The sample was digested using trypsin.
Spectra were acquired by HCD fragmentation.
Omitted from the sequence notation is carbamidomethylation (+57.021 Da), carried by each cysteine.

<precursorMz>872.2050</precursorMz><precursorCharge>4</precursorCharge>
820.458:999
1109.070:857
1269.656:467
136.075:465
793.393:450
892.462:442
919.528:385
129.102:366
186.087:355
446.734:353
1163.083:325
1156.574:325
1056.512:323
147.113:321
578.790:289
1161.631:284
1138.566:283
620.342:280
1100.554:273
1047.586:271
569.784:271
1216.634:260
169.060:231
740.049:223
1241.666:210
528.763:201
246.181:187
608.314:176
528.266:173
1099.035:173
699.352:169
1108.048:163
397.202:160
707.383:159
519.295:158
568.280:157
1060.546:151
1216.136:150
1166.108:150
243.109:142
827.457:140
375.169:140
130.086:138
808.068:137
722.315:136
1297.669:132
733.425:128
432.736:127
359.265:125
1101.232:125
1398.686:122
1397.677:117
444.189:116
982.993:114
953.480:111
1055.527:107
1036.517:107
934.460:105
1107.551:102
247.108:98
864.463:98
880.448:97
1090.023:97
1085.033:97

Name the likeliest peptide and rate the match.
1. GQPREPQVYTLPPSREEMTKNQVSLTCLVK [firm, 99%]

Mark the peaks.
y7	820.46
y19++	1109.07
b11	1269.66
imm(Y)	136.08
b7	793.39
b8	892.46
y8	919.53
y1-H2O	129.10
b2	186.09
b8++	446.73
b20++	1163.08
b10	1156.57
y1	147.11
b10++	578.79
y10	1161.63
b10-H2O	1138.57
y5	620.34
y19-NH3++	1100.55
y9	1047.59
b10-H2O++	569.78
y21++ M+1	1216.63
b2-NH3	169.06
a11	1241.67
b9++ M+1	528.76
y2	246.18
internal PREPQ	608.31
b9++	528.27
b19++	1099.04
b18+++	699.35
b7++	397.20
internal PREPQV	707.38
y4	519.30
b5	568.28
y18++	1060.55
y21++	1216.14
internal NQ	243.11
internal LTC	375.17
y1-NH3	130.09
y22++	1297.67
y6	733.43
y3	359.27
b17++	982.99
b9	1055.53
a8	864.46
b19-H2O++	1090.02

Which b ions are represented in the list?
b2, b5, b7, b8, b9, b10, b11, b17, b18, b19 and b20.

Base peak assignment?
What appears at m/z 820.458 is y7, namely the last 7 residues (SLTCLVK), charge 1+.

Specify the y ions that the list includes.
y1, y2, y3, y4, y5, y6, y7, y8, y9, y10, y18, y19, y21 and y22.